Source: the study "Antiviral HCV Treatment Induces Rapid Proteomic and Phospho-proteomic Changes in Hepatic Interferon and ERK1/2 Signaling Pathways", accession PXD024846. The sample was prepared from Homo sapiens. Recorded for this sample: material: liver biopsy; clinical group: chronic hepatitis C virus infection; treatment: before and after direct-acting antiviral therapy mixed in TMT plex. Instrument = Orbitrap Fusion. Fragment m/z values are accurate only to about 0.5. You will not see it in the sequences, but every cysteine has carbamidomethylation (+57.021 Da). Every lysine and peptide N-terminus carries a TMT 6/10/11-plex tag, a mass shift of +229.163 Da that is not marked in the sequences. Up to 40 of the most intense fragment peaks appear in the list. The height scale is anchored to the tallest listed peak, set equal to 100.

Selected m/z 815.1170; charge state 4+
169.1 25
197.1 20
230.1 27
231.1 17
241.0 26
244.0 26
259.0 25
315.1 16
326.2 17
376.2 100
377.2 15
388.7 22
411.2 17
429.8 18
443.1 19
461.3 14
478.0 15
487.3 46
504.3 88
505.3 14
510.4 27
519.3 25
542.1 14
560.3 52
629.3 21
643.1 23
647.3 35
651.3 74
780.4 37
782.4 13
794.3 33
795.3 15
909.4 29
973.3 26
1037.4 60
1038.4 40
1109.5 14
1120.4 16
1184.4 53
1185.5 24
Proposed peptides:
1) TTQSM[+15.9949]QDFPVVDS[+79.9663]EEEAEEEFQK, probability 98%
Modifications: oxidation on M5 and phosphorylation on S13
Precursor mass error: -0.7 ppm
Matched intensity: 62%
Backbone bonds with an ion: 12 of 22
Protein match: Tuftelin-interacting protein 11 (TFIP11, Q9UBB9)
Measured neutral mass: 3256.439 Da
Peaks accounted for:
376.2,y1
504.3,y2
651.3,y3
1037.4,b7 or y15(2+)
1184.4,b8
560.3,b3
1038.4,y6
780.4,y4
647.3,b4
794.3,b5
909.4,y5
519.3,b7(2+)
1185.5,b8 iso1
629.3,b4-H2O
326.2,y3(2+)
795.3,b5 iso1
377.2,y1 iso1
1109.5,y7
505.3,y2 iso1